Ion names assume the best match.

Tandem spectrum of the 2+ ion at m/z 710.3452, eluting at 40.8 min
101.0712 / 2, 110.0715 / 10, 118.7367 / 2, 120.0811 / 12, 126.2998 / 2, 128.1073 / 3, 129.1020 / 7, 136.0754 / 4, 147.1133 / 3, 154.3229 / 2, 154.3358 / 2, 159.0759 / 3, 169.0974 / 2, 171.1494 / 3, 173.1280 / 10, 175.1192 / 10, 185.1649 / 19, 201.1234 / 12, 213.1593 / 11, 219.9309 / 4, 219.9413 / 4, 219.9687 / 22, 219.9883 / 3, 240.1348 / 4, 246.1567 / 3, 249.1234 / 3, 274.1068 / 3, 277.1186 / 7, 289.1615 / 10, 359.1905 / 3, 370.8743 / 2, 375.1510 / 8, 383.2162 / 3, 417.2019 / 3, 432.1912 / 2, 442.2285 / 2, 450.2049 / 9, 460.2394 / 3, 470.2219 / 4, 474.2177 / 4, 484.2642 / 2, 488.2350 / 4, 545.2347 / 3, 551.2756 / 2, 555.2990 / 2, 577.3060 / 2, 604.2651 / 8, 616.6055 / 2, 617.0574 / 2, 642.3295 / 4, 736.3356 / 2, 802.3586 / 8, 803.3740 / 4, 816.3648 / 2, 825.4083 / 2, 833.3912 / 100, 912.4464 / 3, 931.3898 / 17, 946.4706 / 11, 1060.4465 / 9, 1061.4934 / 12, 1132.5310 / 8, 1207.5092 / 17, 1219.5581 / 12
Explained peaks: 175.12 -> y1 +R, 246.16 -> y2 +A, 383.22 -> y3 +H, 484.26 -> y4 +T, 555.30 -> y5 +A, 642.33 -> y6 +S, 802.36 -> y7 +C[Carbamidomethyl], 931.39 -> y8 +E, 1060.45 -> y9 +E, 1207.51 -> y10 +F, 604.27 -> y10(2+), 213.16 -> b2 +LV, 185.16 -> a2, 110.07 -> imm. H, 120.08 -> imm. F
Candidates:
#1 LVFEEC[Carbamidomethyl]SATHAR [0.90]
Precursor error: +10.3 ppm
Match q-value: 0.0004
Protein match: PDZ and LIM domain protein Zasp (Zasp52, A1ZA47)
Location: 1534-1545
Taxon: Drosophila melanogaster
Observed mass: 1418.676 Da
Order not shown by the fragments: L1-V2

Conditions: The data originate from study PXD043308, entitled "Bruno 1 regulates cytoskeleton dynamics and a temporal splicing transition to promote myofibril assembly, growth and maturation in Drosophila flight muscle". The sample was obtained from Drosophila melanogaster. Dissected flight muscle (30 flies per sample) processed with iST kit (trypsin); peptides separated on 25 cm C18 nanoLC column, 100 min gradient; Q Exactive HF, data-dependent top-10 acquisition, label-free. The proteins were cleaved with trypsin. Spectra were recorded on Q Exactive HF using HCD fragmentation.